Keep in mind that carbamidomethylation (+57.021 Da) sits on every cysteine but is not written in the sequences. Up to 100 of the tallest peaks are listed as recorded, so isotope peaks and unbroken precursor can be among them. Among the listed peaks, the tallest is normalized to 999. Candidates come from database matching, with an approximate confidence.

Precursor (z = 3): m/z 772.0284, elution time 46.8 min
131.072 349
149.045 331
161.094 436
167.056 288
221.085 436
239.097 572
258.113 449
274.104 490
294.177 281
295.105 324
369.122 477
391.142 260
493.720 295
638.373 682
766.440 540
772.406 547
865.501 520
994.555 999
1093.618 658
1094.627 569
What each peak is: 638.373 y_6, 766.440 y_7, 865.501 y_8, 994.555 y_9, 1093.618 y_10, 391.142 b_4, 258.113 b_3-H2O, 161.094 a_2, 274.104 SDA internal, 1094.627 y_10 13C
Call: STSDAADGGCGEIVEVQGGHIVR
Match probability: 90%
Calculated monoisotopic mass: 2313.0655 Da
Precursor error: -0.9 ppm
Intensity explained: 59%
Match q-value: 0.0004
Residues the ladder does not order: S1-D4, A5-I13, G18-R23

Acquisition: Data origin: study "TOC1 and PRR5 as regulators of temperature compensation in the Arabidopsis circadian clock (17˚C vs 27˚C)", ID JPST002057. The sample comes from Arabidopsis thaliana. The study asks how the Arabidopsis circadian clock keeps a near-24 h period across ambient temperatures, focusing on the clock repressors TOC1 and PRR5 and their temperature-dependent ubiquitination and degradation by the E3 ligase LKP2. Digested with trypsin. Fragmentation was carried out by HCD, with Orbitrap Exploris 480 as the instrument.